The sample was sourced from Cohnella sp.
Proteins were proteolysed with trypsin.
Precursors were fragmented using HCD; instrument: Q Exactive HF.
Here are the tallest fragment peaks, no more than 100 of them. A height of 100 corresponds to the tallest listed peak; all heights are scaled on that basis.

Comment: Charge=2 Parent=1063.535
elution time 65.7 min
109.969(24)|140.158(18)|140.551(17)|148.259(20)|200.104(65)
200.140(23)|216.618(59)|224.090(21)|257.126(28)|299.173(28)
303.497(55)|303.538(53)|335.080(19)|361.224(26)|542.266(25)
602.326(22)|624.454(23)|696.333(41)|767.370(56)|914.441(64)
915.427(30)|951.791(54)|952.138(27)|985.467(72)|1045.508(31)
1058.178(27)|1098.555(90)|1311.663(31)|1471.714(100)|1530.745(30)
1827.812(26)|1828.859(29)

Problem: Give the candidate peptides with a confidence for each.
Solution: GAAVGDALC[Carbamidomethyl]NVLAFAGYDVSR, probability 90%

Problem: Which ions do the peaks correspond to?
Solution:
m/z 200.10: b3
m/z 299.17: b4
m/z 361.22: y3
m/z 542.27: b7
m/z 696.33: y6
m/z 767.37: y7
m/z 914.44: y8
m/z 985.47: y9
m/z 1098.56: y10
m/z 1311.66: y12
m/z 1471.71: y13

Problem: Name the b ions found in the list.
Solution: b3, b4 and b7.